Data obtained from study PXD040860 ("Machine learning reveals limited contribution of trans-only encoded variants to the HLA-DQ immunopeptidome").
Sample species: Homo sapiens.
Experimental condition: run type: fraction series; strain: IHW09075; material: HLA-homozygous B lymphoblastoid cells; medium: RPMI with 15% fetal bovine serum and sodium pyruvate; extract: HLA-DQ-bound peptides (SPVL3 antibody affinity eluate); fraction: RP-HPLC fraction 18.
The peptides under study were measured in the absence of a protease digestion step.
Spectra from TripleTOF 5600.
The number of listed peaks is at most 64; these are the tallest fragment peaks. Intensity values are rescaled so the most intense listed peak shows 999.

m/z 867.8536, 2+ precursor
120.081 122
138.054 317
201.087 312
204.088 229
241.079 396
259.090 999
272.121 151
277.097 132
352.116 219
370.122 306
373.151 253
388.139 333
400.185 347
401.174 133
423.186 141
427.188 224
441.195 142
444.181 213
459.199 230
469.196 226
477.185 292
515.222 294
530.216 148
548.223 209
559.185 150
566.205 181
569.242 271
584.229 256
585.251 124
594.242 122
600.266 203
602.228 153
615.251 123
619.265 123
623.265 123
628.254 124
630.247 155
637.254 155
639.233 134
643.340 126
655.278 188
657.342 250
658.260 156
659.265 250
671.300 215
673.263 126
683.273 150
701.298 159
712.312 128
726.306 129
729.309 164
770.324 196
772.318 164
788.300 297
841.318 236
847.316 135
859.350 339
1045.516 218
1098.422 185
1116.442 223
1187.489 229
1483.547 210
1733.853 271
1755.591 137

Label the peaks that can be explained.
277.097: y2
477.185: y4
548.223: y5
619.265: y6
259.090: b2
388.139: b3
602.228: b5
673.263: b6
788.300: b7
859.350: b8
1116.442: b11
1187.489: b12
530.216: y5-H2O
241.079: b2-H2O
370.122: b3-H2O
469.196: b4-H2O
584.229: b5-H2O
655.278: b6-H2O
841.318: b8-H2O
1098.422: b11-H2O
272.121: int(AAE)
401.174: int(VDAD)

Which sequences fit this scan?
EEEVDADAADAAAAEEE
Reliability: 99%

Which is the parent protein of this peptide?
Protein YIPF3 (YIPF3, Q9GZM5), residues 59 to 75.

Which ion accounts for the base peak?
The signal at m/z 259.090 corresponds to b2, namely the first 2 residues (EE), charge 1+.

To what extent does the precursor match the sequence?
Theory gives m/z 867.8449; the error is then +10.1 ppm.